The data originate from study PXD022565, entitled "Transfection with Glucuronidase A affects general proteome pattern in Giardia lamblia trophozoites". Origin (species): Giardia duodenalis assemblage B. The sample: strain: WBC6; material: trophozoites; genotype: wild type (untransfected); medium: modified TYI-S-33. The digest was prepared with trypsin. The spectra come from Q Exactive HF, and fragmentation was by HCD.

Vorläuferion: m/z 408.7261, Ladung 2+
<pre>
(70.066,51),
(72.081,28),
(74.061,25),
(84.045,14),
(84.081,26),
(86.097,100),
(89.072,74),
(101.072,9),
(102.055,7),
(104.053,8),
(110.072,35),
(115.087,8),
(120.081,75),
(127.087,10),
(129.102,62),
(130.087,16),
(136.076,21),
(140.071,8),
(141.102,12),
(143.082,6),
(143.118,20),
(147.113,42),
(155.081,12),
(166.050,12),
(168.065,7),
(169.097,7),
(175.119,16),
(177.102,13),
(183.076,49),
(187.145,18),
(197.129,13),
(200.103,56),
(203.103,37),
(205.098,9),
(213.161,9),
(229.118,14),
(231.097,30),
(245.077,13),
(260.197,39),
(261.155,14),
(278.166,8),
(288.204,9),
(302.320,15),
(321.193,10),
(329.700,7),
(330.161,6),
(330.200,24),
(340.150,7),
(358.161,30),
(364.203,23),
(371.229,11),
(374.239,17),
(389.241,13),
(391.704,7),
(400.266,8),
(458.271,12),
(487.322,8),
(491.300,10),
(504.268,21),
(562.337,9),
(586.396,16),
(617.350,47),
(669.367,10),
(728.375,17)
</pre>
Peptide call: AQIDELK
Confidence in the match: 99%
Modified residues: none; Elemental formula: C35H61N9O13; Error: -1.5 ppm; Matched intensity: 43%; Bond coverage: 5 of 6; Observed mass: 815.438 Da; Residues the ladder does not order: A1-Q2
Peak labels:
ion	m/z
immonium E-H2O	84.045
immonium K-NH3	84.081
immonium L/I	86.097
immonium Q	101.072
immonium E	102.055
y1-H2O	129.102
y1-NH3	130.087
y1	147.113
b2-NH3	183.076
b2	200.103
y2	260.197
int(IDE-H2O)	340.150
int(IDE)	358.161
y6-H2O 2+	364.203
y3-H2O	371.229
y3	389.241
y4	504.268
y5	617.350
y6-NH3	728.375